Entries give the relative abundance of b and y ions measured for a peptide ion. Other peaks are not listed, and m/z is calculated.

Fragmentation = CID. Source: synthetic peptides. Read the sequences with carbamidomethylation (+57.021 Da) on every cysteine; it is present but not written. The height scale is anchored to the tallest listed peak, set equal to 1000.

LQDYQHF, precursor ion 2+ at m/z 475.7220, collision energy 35
166.086	10 = y1
242.150	330 = b2
303.145	50 = y2
357.177	90 = b3
393.182	100 = b6^2+
419.180	100 = y6^2+
431.204	40 = y3
520.240	10 = b4
594.267	110 = y4
648.299	20 = b5
709.294	1000 = y5
785.358	20 = b6
837.353	50 = y6

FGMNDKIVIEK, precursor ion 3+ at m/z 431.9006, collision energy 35
147.113	20 = y1
205.097	20 = b2
244.658	90 = y4^2+
276.155	50 = y2
301.200	20 = y5^2+
336.138	20 = b3
347.155	30 = b6^2+
389.239	1000 = y3
403.697	140 = b7^2+
422.761	100 = y7^2+
453.231	90 = b8^2+
479.782	30 = y8^2+
488.308	600 = y4
509.773	30 = b9^2+
545.302	70 = y9^2+
574.294	110 = b10^2+
601.392	70 = y5
693.302	60 = b6
806.387	100 = b7
905.455	10 = b8

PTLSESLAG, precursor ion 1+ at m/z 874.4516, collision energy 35
312.192	30 = b3
399.224	70 = b4
476.235	190 = y5
528.266	150 = b5
563.267	90 = y6
615.298	150 = b6
676.351	40 = y7
728.383	500 = b7
799.420	1000 = b8

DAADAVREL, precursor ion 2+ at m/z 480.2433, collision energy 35
187.071	410 = b2
258.108	300 = b3
258.661	30 = y4^2+
261.145	80 = y2
351.693	10 = y6^2+
373.135	380 = b4
387.211	190 = y7^2+
414.696	190 = b8^2+
417.246	1000 = y3
422.730	90 = y8^2+
444.173	630 = b5
516.314	950 = y4
543.241	620 = b6
587.351	640 = y5
699.342	300 = b7
702.378	890 = y6
773.415	550 = y7
828.385	340 = b8

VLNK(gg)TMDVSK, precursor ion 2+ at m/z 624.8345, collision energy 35
213.160	90 = b2
234.145	190 = y2
327.203	60 = b3
333.213	260 = y3
340.668	30 = y6^2+
448.240	250 = y4
461.737	140 = y7^2+
518.758	1000 = y8^2+
551.782	40 = b9^2+
569.341	280 = b4
575.300	310 = y9^2+
579.281	270 = y5
670.388	100 = b5
680.328	740 = y6
801.429	110 = b6
916.456	160 = b7
922.466	250 = y7
1015.524	220 = b8
1036.509	480 = y8
1102.556	80 = b9
1149.593	10 = y9

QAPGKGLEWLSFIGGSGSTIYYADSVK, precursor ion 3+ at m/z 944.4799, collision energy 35
333.213	74 = y3
341.674	74 = y6^2+
448.240	148 = y4
482.272	37 = b5
519.277	148 = y5
530.271	37 = y9^2+
539.294	74 = b6
540.795	37 = b10^2+
573.787	111 = y10^2+
584.311	74 = b11^2+
645.814	74 = y12^2+
652.378	111 = b7
657.846	185 = b12^2+
674.325	37 = y13^2+
682.341	444 = y6
702.836	111 = y14^2+
714.388	333 = b13^2+
742.898	259 = b14^2+
759.378	222 = y15^2+
771.409	259 = b15^2+
781.420	111 = b8
814.925	370 = b16^2+
832.912	111 = y16^2+
843.436	259 = b17^2+
845.404	1000 = y7
876.428	370 = y17^2+
886.952	259 = b18^2+
932.970	963 = y18^2+
958.488	370 = y8
967.500	74 = b9
994.018	370 = b20^2+
1026.010	111 = y19^2+
1059.536	481 = y9
1075.549	333 = b21^2+
1080.584	185 = b10
1090.531	111 = y20^2+
1146.568	629 = y10
1157.081	185 = b22^2+
1167.616	148 = b11
1175.584	74 = y22^2+
1192.600	259 = b23^2+
1203.589	741 = y11
1239.631	74 = y23^2+
1250.113	148 = b24^2+
1268.142	74 = y24^2+
1290.621	222 = y12
1293.629	185 = b25^2+
1314.684	111 = b12
1316.668	444 = y25^2+
1343.163	222 = b26^2+
1347.643	370 = y13
1352.187	74 = y26^2+
1404.664	815 = y14
1427.768	111 = b13
1517.748	222 = y15

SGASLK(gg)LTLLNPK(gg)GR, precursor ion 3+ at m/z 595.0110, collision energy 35
216.098	50 = b3
232.140	50 = y2
286.169	280 = y4^2+
303.130	40 = b4
329.680	20 = b6^2+
343.191	170 = y5^2+
386.222	10 = b7^2+
399.733	100 = y6^2+
416.214	80 = b5
436.745	40 = b8^2+
456.275	60 = y7^2+
474.278	60 = y3
493.287	120 = b9^2+
506.799	110 = y8^2+
549.830	140 = b10^2+
563.341	190 = y9^2+
571.331	1000 = y4
606.851	50 = b11^2+
655.377	20 = b12^2+
658.352	160 = b6
684.410	380 = y10^2+
685.374	770 = y5
740.952	250 = y11^2+
771.436	160 = b7
776.446	100 = b13^2+
784.468	400 = y12^2+
798.458	220 = y6
804.957	20 = b14^2+
819.986	100 = y13^2+
848.497	20 = y14^2+
872.484	130 = b8
911.542	50 = y7
985.568	200 = b9
1012.590	20 = y8
1098.652	90 = b10
1212.695	40 = b11

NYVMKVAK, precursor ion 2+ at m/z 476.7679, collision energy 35
147.113	20 = y1
218.150	30 = y2
278.114	230 = b2
317.218	50 = y3
318.662	10 = b5^2+
338.215	20 = y6^2+
377.182	220 = b3
419.746	220 = y7^2+
445.313	110 = y4
508.222	20 = b4
576.354	420 = y5
675.422	1000 = y6
735.386	40 = b6
806.423	90 = b7
838.486	30 = y7

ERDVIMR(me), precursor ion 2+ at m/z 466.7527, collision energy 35
189.135	110 = y1
286.151	70 = b2
320.175	70 = y2
372.689	20 = b6^2+
401.178	90 = b3
402.231	1000 = y6^2+
433.259	130 = y3
500.246	10 = b4
532.328	140 = y4
613.330	70 = b5
647.354	170 = y5
744.371	180 = b6

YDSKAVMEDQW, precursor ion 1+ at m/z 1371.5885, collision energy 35
494.225	32 = b4
565.262	65 = b5
664.330	323 = b6
708.266	65 = y5
795.371	194 = b7
807.334	65 = y6
878.371	65 = y7
924.413	258 = b8
1006.466	65 = y8
1039.440	548 = b9
1093.498	1000 = y9
1167.499	258 = b10

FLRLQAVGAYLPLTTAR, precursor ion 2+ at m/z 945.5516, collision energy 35
347.204	20 = y3
417.261	130 = b3
443.269	20 = b8^2+
448.251	40 = y4
478.787	10 = b9^2+
503.290	10 = y9^2+
530.345	40 = b4
531.801	20 = y10^2+
560.319	30 = b10^2+
561.336	20 = y5
581.335	30 = y11^2+
616.861	20 = b11^2+
658.388	380 = y6
665.388	20 = b12^2+
729.441	70 = b6
771.472	160 = y7
772.453	70 = b14^2+
815.475	180 = y15^2+
828.509	150 = b7
858.496	20 = b16^2+
872.017	80 = y16^2+
885.531	60 = b8
934.536	150 = y8
956.568	60 = b9
1005.573	150 = y9
1062.594	630 = y10
1119.631	210 = b10
1161.663	300 = y11
1232.715	1000 = b11
1360.758	200 = y13
1442.852	100 = b13
1473.842	260 = y14
1543.900	40 = b14
1644.947	30 = b15
1715.984	120 = b16

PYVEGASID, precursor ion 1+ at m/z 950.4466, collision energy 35
360.192	137 = b3
462.219	20 = y5
489.234	549 = b4
546.256	235 = b5
591.262	255 = y6
617.293	1000 = b6
690.330	177 = y7
704.325	765 = b7
817.409	588 = b8
853.394	20 = y8

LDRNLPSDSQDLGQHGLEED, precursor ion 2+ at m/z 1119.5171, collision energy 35
385.219	20 = b3
499.262	40 = b4
562.235	20 = y5
612.346	200 = b5
699.294	240 = y6
709.399	10 = b6
796.431	50 = b7
813.848	20 = y15^2+
827.353	10 = y7
838.903	170 = b15^2+
867.414	220 = b16^2+
884.374	190 = y8
911.458	1000 = b8
923.956	310 = b17^2+
988.477	470 = b18^2+
997.458	640 = y9
998.490	160 = b9
1005.462	510 = y18^2+
1052.998	690 = b19^2+
1062.975	50 = y19^2+
1126.549	60 = b10
1240.544	20 = y11
1241.576	750 = b11
1327.576	640 = y12
1354.660	270 = b12
1411.681	90 = b13
1442.603	40 = y13
1529.635	20 = y14
1539.740	330 = b14
1626.688	280 = y15
1676.799	140 = b15
1739.772	20 = y16
1853.815	20 = y17